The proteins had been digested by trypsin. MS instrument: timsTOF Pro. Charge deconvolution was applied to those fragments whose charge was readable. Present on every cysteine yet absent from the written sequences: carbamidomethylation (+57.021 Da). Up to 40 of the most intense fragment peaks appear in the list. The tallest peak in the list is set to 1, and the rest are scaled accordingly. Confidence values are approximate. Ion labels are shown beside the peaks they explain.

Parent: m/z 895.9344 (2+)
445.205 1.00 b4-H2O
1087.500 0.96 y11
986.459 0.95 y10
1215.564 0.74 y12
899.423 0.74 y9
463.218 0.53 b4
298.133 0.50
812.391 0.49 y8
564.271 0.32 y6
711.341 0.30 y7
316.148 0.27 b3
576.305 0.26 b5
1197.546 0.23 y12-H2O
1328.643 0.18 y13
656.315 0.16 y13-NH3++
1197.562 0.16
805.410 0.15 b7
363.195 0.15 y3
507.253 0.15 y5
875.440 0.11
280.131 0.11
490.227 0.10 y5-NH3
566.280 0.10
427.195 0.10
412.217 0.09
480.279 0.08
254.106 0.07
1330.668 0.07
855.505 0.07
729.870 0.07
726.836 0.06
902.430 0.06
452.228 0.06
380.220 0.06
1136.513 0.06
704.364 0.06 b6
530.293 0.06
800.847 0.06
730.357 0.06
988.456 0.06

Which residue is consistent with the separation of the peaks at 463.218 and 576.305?
The difference is 113.087, which corresponds to leucine or isoleucine (L/I), residue mass 113.084.

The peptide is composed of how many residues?
The peptide has 17 residues.

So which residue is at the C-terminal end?
R (arginine).

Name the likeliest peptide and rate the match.
(ac)-ATTFLQTSSTFGGSSTR
How sure: 99%

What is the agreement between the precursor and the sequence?
From the calculated m/z, 895.9314, an error of +3.3 ppm follows.